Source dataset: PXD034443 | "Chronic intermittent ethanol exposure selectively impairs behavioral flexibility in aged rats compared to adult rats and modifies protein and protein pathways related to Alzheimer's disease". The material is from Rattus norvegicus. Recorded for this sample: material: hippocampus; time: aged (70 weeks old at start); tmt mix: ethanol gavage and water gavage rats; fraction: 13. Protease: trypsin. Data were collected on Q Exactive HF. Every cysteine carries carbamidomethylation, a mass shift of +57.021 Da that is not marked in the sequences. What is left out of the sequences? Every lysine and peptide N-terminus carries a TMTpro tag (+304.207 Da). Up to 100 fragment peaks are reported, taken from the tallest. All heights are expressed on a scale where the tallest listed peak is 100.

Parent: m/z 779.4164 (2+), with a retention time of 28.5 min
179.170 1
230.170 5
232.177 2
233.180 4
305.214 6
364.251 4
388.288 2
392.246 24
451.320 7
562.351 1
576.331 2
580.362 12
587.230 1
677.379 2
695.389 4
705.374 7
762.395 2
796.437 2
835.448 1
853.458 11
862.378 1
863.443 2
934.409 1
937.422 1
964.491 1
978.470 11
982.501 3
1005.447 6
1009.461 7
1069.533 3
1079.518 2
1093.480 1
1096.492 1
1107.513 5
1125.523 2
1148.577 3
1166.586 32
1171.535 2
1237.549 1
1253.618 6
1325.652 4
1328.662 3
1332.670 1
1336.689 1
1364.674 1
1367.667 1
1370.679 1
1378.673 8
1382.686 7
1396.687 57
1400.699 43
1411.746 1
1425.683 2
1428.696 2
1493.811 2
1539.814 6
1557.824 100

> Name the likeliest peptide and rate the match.
* SPSEGTDEK | 99%

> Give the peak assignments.
tag ion 305.214
a1 364.251
b1 392.246
y1 451.320
y2-H2O 562.351
b3 576.331
y2 580.362
int. PSEGTD 587.230
y3-H2O 677.379
y3 695.389
b4 705.374
b5 762.395
y4 796.437
y5-H2O 835.448
y5 853.458
b6 863.443
y6-H2O 964.491
b7 978.470
y6 982.501
y7 1069.533
a8 1079.518
b8 1107.513
y8-H2O 1148.577
y8 1166.586
precursor 1557.824